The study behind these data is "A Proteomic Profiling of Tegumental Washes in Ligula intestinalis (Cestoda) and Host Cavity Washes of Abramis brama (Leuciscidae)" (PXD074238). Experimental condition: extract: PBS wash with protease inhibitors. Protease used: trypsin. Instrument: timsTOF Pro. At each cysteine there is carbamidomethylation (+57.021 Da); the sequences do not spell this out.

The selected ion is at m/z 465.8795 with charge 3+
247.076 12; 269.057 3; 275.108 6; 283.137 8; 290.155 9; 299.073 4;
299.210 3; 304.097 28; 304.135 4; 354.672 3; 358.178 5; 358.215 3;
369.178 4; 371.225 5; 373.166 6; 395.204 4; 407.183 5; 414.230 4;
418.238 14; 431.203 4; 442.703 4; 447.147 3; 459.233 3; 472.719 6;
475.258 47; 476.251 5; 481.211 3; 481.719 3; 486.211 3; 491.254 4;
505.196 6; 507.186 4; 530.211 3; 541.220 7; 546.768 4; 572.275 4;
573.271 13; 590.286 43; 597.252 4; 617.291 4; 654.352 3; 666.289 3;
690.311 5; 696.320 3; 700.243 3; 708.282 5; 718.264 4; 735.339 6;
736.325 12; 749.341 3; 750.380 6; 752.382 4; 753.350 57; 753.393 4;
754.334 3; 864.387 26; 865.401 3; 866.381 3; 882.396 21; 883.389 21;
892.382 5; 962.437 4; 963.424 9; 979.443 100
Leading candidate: GMDIPEYDGKDR
Confidence in the match: 0.99
Mods: none; Theoretical neutral mass: 1394.6136 Da; Error: +2.2 ppm; Share of listed intensity explained: 59%; Backbone bonds with an ion: 7 of 11; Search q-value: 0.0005; Observed mass: 1394.617 Da; Order not shown by the fragments: G1-D3, K10-R12
Identified fragments:
- b3, 304.097
- y3, 418.238
- y4, 475.258
- y8-NH3(2+), 481.719
- y9(2+), 546.768
- y5-H2O, 572.275
- y5, 590.286
- PEYDGK internal, 690.311
- y6-H2O, 735.339
- y6-NH3, 736.325
- y6, 753.350
- y7-H2O, 864.387
- y7, 882.396
- y8, 979.443